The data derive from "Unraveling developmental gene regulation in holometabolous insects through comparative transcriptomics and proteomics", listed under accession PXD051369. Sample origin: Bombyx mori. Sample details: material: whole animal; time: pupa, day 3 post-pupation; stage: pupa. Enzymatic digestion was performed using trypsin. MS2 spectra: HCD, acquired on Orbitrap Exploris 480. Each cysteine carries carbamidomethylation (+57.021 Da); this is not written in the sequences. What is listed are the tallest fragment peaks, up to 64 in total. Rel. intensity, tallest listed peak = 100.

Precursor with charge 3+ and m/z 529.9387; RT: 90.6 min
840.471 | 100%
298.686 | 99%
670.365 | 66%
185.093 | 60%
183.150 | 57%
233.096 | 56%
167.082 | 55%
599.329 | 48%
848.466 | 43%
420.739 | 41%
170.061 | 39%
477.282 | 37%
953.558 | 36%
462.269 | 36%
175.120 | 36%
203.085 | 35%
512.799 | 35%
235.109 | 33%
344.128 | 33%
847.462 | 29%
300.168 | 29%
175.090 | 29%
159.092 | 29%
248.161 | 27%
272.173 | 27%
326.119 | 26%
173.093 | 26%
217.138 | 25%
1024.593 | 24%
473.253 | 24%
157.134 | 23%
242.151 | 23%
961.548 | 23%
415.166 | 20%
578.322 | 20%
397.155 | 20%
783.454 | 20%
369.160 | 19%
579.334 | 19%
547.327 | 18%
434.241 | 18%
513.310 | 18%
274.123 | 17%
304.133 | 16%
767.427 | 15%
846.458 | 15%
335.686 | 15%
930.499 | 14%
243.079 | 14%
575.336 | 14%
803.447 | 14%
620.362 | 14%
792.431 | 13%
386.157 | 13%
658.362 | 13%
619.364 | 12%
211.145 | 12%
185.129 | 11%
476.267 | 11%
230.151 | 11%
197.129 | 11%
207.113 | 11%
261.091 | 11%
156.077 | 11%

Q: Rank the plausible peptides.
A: EMTAMALGLAHSLSR (confidence 99%)

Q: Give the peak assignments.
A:
- y1, 175.120
- a2, 233.096
- int. ALG, 242.151
- b2-H2O, 243.079
- b2, 261.091
- int. AMA, 274.123
- y5^2, 300.168
- int. MTA, 304.133
- y6^2, 335.686
- b3-H2O, 344.128
- b4-H2O, 415.166
- y8^2, 420.739
- y4, 462.269
- y9^2, 477.282
- y10^2, 512.799
- y11^2, 578.322
- y5, 599.329
- y6, 670.365
- y7, 783.454
- y8, 840.471
- y9, 953.558
- y10, 1024.593

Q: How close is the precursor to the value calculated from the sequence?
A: m/z (calc) = 529.9376; error = +2.1 ppm.